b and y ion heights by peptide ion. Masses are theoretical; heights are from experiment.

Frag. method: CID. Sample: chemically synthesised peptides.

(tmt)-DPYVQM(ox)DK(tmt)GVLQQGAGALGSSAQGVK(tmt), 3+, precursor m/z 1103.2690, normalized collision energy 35
345.197(22)[b1+] 376.276(13)[y1+] 532.366(13)[y3+]
660.424(9)[y4+] 704.382(9)[b4+] 731.461(9)[y5+]
804.429(13)[b10++] 818.493(13)[y6+] 832.440(9)[b5+]
860.971(13)[b11++] 905.525(13)[y7+] 925.000(13)[b12++]
962.547(48)[y8+] 989.029(26)[b13++] 1017.540(13)[b14++]
1053.059(26)[b15++] 1075.631(61)[y9+] 1094.503(9)[b7+]
1107.652(26)[y19++] 1117.088(9)[b17++] 1146.668(9)[y10+]
1165.166(9)[y20++] 1173.630(39)[b18++] 1202.141(9)[b19++]
1203.689(30)[y11+] 1238.683(4)[y21++] 1245.657(9)[b20++]
1274.727(9)[y12+] 1289.173(4)[b21++] 1302.713(13)[y22++]
1324.691(4)[b22++] 1331.748(26)[y13+] 1388.721(4)[b23++]
1417.231(4)[b24++] 1459.807(13)[y14+] 1466.766(26)[b25++]
1482.305(100)[y25++] 1587.865(9)[y15+] 1700.949(9)[y16+]
1857.039(4)[y18+]

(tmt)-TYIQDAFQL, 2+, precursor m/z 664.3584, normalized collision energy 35
260.160(21)[y2+] 407.229(13)[y3+] 478.266(3)[y4+]
494.281(5)[b2+] 593.293(5)[y5+] 607.365(21)[b3+]
721.352(5)[y6+] 735.424(16)[b4+] 850.451(11)[b5+]
921.488(100)[b6+] 1068.556(66)[b7+]

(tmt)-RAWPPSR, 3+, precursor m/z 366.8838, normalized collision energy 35
131.579(7)[y2++] 175.119(29)[y1+] 180.106(1)[y3++]
193.639(22)[b1++] 228.632(33)[y4++] 262.151(5)[y2+]
322.198(33)[b3++] 357.190(67)[y6++] 359.204(48)[y3+]
370.724(7)[b4++] 386.271(5)[b1+] 419.250(11)[b5++]
456.257(56)[y4+] 457.308(18)[b2+] 462.766(100)[b6++]
642.336(8)[y5+] 643.388(5)[b3+] 713.373(2)[y6+]

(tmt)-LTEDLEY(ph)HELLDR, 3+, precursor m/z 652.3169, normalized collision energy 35
258.661(1)[y4++] 290.146(4)[y2+] 343.254(8)[b1+]
391.711(9)[y6++] 403.230(7)[y3+] 444.302(3)[b2+]
513.226(29)[y7++] 516.314(19)[y4+] 573.345(14)[b3+]
577.748(8)[y8++] 634.290(100)[y9++] 645.357(13)[y5+]
655.797(4)[b8++] 688.371(46)[b4+] 691.803(8)[y10++]
720.318(31)[b9++] 756.324(3)[y11++] 776.860(20)[b10++]
782.416(20)[y6+] 801.456(15)[b5+] 806.848(6)[y12++]
833.402(13)[b11++] 890.916(28)[b12++] 930.498(24)[b6+]
1025.445(6)[y7+] 1154.488(2)[y8+] 1173.528(9)[b7+]

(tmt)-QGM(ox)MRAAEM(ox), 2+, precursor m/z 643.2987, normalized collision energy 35
295.096(2)[y2+] 358.229(11)[b1+] 366.133(2)[y3+]
415.250(3)[b2+] 425.217(8)[b5++] 437.170(2)[y4+]
460.736(3)[b6++] 464.688(3)[y8++] 496.254(9)[b7++]
560.776(100)[b8++] 562.286(22)[b3+] 593.271(6)[y5+]
693.326(1)[b4+] 724.312(1)[y6+] 849.427(2)[b5+]
871.347(1)[y7+] 928.369(12)[y8+] 991.501(2)[b7+]
1120.544(3)[b8+]

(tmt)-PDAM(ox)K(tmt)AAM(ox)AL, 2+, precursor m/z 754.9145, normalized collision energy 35
350.174(1)[y3+] 421.212(1)[y4+] 442.250(100)[b2+]
509.294(13)[b5++] 513.287(19)[b3+] 534.293(2)[y8++]
544.812(23)[b6++] 580.331(41)[b7++] 653.849(62)[b8++]
660.322(6)[b4+] 689.367(70)[b9++] 849.507(7)[y6+]
996.542(3)[y7+] 1017.580(3)[b5+] 1067.579(50)[y8+]
1088.617(3)[b6+] 1159.655(6)[b7+] 1182.606(3)[y9+]

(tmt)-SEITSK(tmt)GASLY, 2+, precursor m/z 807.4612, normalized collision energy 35
317.202(4)[b1+] 446.245(20)[b2+] 528.300(1)[y8++]
552.837(24)[b6++] 559.329(13)[b3+] 581.348(19)[b7++]
616.866(43)[b8++] 660.377(100)[b4+] 716.924(89)[b10++]
747.409(4)[b5+] 867.514(6)[y6+] 954.546(10)[y7+]
1055.593(18)[y8+] 1104.667(2)[b6+] 1161.688(1)[b7+]
1168.677(12)[y9+] 1232.725(2)[b8+] 1297.720(5)[y10+]

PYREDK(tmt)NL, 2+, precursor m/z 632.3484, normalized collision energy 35
246.145(1)[y2+] 261.123(3)[b2+] 359.718(1)[y4++]
417.224(12)[b3+] 424.240(2)[y5++] 502.290(26)[y6++]
509.780(19)[b6++] 546.267(14)[b4+] 566.801(95)[b7++]
583.822(34)[y7++] 603.403(100)[y3+] 661.294(87)[b5+]
718.430(13)[y4+] 847.472(26)[y5+]

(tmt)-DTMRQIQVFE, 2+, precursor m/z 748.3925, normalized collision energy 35
295.129(7)[y2+] 345.197(16)[b1+] 431.226(6)[b5++]
446.245(3)[b2+] 487.768(7)[b6++] 522.256(1)[y4+]
551.797(74)[b7++] 577.285(5)[b3+] 601.332(58)[b8++]
674.866(100)[b9++] 733.386(6)[b4+] 861.445(3)[b5+]
919.500(3)[y7+] 974.529(8)[b6+] 1050.540(4)[y8+]
1102.588(13)[b7+] 1151.588(23)[y9+] 1201.656(11)[b8+]
1348.724(1)[b9+]

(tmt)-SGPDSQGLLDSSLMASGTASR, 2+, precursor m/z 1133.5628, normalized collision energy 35
317.202(1)[b1+] 333.188(2)[y3+] 374.224(4)[b2+]
434.236(1)[y4+] 471.276(4)[b3+] 491.257(7)[y5+]
578.289(6)[y6+] 586.303(64)[b4+] 649.326(4)[y7+]
673.335(4)[b5+] 780.367(7)[y8+] 797.399(1)[y16++]
801.394(10)[b6+] 858.415(8)[b7+] 893.451(6)[y9+]
971.500(13)[b8+] 980.483(7)[y10+] 1067.515(100)[y11+]
1084.584(16)[b9+] 1182.542(11)[y12+] 1199.611(57)[b10+]
1286.643(1)[b11+] 1295.626(9)[y13+] 1373.675(3)[b12+]
1408.710(3)[y14+] 1465.732(13)[y15+] 1486.759(6)[b13+]
1593.790(2)[y16+] 1617.799(4)[b14+] 1680.822(44)[y17+]
1688.836(5)[b15+] 1892.902(2)[y19+] 1949.923(3)[y20+]

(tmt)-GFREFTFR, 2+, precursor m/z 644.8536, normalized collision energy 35
287.192(10)[b1+] 322.187(10)[y2+] 360.206(7)[b4++]
423.235(10)[y3+] 433.740(7)[b5++] 434.260(14)[b2+]
484.264(28)[b6++] 501.761(7)[y7++] 557.798(48)[b7++]
570.303(100)[y4+] 590.361(38)[b3+] 699.346(41)[y5+]
719.404(66)[b4+] 866.472(7)[b5+] 967.520(10)[b6+]
1114.588(83)[b7+]

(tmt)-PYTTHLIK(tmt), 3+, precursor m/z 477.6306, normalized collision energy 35
301.726(1)[y3++] 370.255(15)[y4++] 376.276(47)[y1+]
415.224(92)[b5++] 420.779(3)[y5++] 471.303(9)[y6++]
489.360(100)[y2+] 490.286(24)[b2+] 528.308(11)[b7++]
591.334(5)[b3+] 602.444(58)[y3+] 692.382(39)[b4+]
739.503(2)[y4+] 829.441(12)[b5+]